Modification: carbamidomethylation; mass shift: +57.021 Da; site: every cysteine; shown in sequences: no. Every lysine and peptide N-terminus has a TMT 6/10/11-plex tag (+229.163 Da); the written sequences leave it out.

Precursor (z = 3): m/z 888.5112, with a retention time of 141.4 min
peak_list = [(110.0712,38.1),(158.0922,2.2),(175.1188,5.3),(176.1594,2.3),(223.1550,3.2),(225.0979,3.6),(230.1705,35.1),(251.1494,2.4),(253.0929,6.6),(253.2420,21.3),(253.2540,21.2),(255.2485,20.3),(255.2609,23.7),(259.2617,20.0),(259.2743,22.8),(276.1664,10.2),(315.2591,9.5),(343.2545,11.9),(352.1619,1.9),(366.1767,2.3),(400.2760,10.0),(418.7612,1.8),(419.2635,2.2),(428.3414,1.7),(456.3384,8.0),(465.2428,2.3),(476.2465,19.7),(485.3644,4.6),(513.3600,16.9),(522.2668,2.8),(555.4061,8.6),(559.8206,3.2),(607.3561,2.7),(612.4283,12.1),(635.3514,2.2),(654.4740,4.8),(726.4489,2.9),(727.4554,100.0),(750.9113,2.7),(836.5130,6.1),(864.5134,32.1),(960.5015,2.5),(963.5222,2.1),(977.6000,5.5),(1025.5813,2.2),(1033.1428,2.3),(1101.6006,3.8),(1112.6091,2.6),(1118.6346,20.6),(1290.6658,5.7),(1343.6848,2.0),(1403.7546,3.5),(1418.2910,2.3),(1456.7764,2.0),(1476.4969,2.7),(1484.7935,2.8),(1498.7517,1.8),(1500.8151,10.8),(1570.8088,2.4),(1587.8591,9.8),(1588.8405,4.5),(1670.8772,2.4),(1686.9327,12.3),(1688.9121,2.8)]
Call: IGLVDHIVSPLGDGLKDAETR
Match probability: 99%
Molecular formula: C112[13C]8H201N29[15N]2O36
Theoretical neutral mass: 2662.5060 Da
Error: +2.2 ppm
Explained intensity: 65%
Bonds covered: 13 of 20
Protein match: Trifunctional enzyme subunit alpha, mitochondrial (MGAL_10B033388, A0A8B6CMG1)
Position in protein: 214-234
Organism: Mytilus galloprovincialis
Stretches of unproven order: P10-D13, G14-D17, A18-E19
Peak identities:
- 110.0712: H immonium
- 158.0922: y1-NH3
- 175.1188: y1
- 223.1550: internal-HI-CO
- 225.0979: internal-DH-CO
- 230.1705: intact tag
- 251.1494: internal-HI
- 253.0929: internal-DH
- 276.1664: y2
- 315.2591: a1
- 343.2545: b1
- 352.1619: internal-VDH
- 366.1767: internal-DHI
- 400.2760: b2
- 465.2428: internal-LVDH
- 476.2465: y4
- 485.3644: a3
- 513.3600: b3
- 559.8206: y8^2+
- 612.4283: b4
- 727.4554: b5
- 750.9113: y12^2+
- 836.5130: a6
- 864.5134: b6
- 977.6000: b7
- 1101.6006: y8-NH3
- 1118.6346: y8
- 1500.8151: y12
- 1587.8591: y13
- 1686.9327: y14

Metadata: The analysed material came from Mytilus galloprovincialis. Experimental condition: material: oocytes; multiplexed conditions: seawater control, DMSO 1.5 M, ethylene glycol 1.5 M, each cryoprotectant with flash freezing or monitored slow freezing; fraction: 6. Proteins were subjected to digestion with trypsin. The measurements were made on LTQ Orbitrap Elite.